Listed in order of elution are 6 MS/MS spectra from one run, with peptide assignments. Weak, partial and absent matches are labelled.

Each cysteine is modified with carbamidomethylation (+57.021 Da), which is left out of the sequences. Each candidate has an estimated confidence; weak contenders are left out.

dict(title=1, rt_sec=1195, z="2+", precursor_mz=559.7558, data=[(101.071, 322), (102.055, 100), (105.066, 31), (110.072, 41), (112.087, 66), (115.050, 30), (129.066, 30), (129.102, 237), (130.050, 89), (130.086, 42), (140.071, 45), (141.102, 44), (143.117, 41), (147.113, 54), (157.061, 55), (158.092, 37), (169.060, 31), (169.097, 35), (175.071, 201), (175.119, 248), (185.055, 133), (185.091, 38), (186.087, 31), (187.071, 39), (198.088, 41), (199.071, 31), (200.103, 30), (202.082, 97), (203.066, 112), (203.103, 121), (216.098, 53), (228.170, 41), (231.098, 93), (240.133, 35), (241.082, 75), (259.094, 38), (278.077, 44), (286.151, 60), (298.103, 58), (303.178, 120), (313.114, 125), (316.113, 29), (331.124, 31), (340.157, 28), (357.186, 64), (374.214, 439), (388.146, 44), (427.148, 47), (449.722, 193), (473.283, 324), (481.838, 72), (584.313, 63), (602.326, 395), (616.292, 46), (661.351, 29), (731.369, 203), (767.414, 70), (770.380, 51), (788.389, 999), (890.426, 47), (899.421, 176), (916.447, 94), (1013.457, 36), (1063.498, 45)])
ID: N(deam)SQGEEVAQR - 0.99
Precursor mass error: -2.6 ppm
From protein: Lamin-B1 (LMNB1, P20700)
Observed mass: 1117.497 Da
Fragment annotation: 175.119 y1 | 303.178 y2 | 374.214 y3 | 473.283 y4 | 602.326 y5 | 731.369 y6 | 788.389 y7 | 916.447 y8 | 203.066 b2 | 331.124 b3 | 388.146 b4 | 158.092 y1-NH3 | 286.151 y2-NH3 | 357.186 y3-NH3 | 584.313 y5-H2O | 770.380 y7-H2O | 899.421 y8-NH3 | 449.722 y8-H2O++ | 185.055 b2-H2O | 313.114 b3-H2O | 175.071 a2 | 169.060 int(GE-H2O) | 186.087 int(QG) | 187.071 int(GE) | 198.088 int(SQ-H2O) | 200.103 int(AQ) | 216.098 int(SQ) | 231.098 int(EE-CO) | 241.082 int(EE-H2O) | 259.094 int(EE) | 298.103 int(GEE-H2O) | 316.113 int(GEE) | 101.071 imm(Q) | 102.055 imm(E) | 112.087 imm(R-NH3)

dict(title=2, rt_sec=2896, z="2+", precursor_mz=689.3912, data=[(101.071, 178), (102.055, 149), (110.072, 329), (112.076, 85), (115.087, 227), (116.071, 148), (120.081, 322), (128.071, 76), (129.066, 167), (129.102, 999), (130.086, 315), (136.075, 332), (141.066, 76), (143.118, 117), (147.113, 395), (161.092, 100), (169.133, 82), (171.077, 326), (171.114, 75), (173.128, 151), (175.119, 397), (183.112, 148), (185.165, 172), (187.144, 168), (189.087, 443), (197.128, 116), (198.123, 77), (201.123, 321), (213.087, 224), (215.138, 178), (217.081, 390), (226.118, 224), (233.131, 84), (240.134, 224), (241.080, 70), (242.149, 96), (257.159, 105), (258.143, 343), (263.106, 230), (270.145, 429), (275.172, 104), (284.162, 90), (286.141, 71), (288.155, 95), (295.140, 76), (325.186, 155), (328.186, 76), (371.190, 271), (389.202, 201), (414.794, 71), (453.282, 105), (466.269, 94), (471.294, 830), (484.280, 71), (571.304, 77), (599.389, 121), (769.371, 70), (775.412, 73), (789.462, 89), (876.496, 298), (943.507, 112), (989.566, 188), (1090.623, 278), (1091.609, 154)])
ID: STVTLSW(kyn)KPVQK - 0.90
Precursor mass error: +1.1 ppm
From protein: Apoptosis inhibitor 5 (API5, Q9BZZ5)
Observed mass: 1376.768 Da
Fragment annotation: 147.113 y1 | 275.172 y2 | 471.294 y4 | 599.389 y5 | 789.462 y6 | 876.496 y7 | 989.566 y8 | 1090.623 y9 | 189.087 b2 | 288.155 b3 | 389.202 b4 | 129.102 y1-H2O | 130.086 y1-NH3 | 257.159 y2-H2O | 258.143 y2-NH3 | 453.282 y4-H2O | 171.077 b2-H2O | 270.145 b3-H2O | 371.190 b4-H2O | 484.280 b5-H2O | 571.304 b6-H2O | 161.092 a2 | 325.186 int(PVQ) | 101.071 imm(Q)

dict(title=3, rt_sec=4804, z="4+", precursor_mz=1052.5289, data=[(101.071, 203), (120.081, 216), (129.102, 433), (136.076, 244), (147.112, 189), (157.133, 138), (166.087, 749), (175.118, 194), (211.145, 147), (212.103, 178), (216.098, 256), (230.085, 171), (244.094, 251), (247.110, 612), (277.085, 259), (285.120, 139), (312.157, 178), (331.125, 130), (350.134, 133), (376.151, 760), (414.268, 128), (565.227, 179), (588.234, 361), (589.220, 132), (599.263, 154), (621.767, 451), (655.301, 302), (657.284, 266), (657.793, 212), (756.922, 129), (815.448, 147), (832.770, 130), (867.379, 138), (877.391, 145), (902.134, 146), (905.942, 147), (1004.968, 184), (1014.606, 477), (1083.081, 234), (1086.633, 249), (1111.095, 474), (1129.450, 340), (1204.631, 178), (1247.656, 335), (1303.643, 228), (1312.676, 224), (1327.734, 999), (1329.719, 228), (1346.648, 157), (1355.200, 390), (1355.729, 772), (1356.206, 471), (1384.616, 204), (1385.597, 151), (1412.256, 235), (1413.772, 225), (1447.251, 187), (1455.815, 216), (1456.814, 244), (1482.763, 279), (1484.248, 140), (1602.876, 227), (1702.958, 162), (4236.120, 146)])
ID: VM(ox)EPDPNSENIAAISQ(deam)SSVGSDLFVFKPSEPRPLYIQK - 0.35
Observed mass: 4206.086 Da
Fragment annotation: 147.112 y1 | 1014.606 y8 | 1327.734 y11 | 1455.815 y12 | 1602.876 y13 | 1111.095 y19++ | 1247.656 y22++ | 1355.729 y24++ | 1412.256 y25++ | 247.110 b2 | 376.151 b3 | 588.234 b5 | 1129.450 b10 | 1384.616 b13 | 129.102 y1-H2O | 312.157 b3-CH4SO | 331.125 int(NSE) | 655.301 int(PNSENI) | 101.071 imm(Q) | 120.081 imm(F) | 136.076 imm(Y) | 1456.814 y12 isotope

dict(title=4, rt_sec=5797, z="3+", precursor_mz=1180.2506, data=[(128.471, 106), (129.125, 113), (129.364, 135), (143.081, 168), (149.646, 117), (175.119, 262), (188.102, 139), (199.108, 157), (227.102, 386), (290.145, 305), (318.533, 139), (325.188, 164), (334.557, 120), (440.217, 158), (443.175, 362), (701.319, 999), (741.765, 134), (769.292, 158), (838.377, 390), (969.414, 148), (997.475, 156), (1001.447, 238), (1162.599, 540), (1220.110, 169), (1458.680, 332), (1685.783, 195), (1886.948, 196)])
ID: NTPETDESLIDPNILSLN(deam)ILSSGYIHPAQDDR - 0.55; or NTPETDESLIDPN(deam)ILSLNILSSGYIHPAQDDR - 0.30
Observed mass: 3537.730 Da
Fragment annotation (best match): 175.119 y1 | 290.145 y2 | 701.319 y6 | 838.377 y7 | 1458.680 y13 | 1162.599 y21++ | 1220.110 y22++ | 769.292 b7-H2O | 969.414 b9-H2O | 188.102 a2 | 199.108 int(TP) | 227.102 int(PE) | 325.188 int(PNI) | 440.217 int(IDPN) | 443.175 int(PETD)

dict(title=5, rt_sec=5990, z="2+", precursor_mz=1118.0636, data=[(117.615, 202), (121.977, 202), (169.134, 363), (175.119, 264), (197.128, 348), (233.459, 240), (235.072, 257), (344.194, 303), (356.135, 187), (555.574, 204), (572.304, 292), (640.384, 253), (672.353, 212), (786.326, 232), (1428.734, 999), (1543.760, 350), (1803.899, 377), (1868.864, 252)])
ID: SM(ox)PVFLDPADIATLEGISWR isolated at M+1 - 0.90
From protein: FHF complex subunit HOOK-interacting protein 2B (FHIP2B, Q86V87)
Observed mass: 2234.113 Da (M+1 peak)
Fragment annotation: 175.119 y1 | 1428.734 y13 | 1543.760 y14 | 1803.899 y16 | 235.072 b2 | 197.128 int(PV) | 344.194 int(PVF) | 572.304 int(PVFLD)

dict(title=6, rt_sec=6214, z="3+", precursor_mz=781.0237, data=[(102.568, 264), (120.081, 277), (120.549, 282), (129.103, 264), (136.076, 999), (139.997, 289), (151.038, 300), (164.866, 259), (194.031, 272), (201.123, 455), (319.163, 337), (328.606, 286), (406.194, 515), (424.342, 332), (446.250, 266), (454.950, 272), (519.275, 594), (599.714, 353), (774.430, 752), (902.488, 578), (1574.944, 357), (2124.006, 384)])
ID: VTAGYTGIKCTNFSSCWSDGK isolated at M+2 - 0.60
Observed mass: 2340.049 Da (M+2 peak)
Fragment annotation: 319.163 y3 | 406.194 y4 | 201.123 b2 | 446.250 b9++ | 129.103 y1-H2O | 120.081 imm(F) | 136.076 imm(Y)

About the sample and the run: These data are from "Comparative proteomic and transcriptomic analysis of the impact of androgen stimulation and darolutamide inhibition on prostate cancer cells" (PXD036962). The sample is from Homo sapiens. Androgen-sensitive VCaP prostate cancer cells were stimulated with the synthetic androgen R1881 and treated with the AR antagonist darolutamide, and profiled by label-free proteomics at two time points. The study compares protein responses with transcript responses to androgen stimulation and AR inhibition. Sample details: strain: VCaP; material: prostate cancer cell line. Digestion protease: trypsin. The instrument in this experiment was Q Exactive Plus; ions were fragmented by HCD.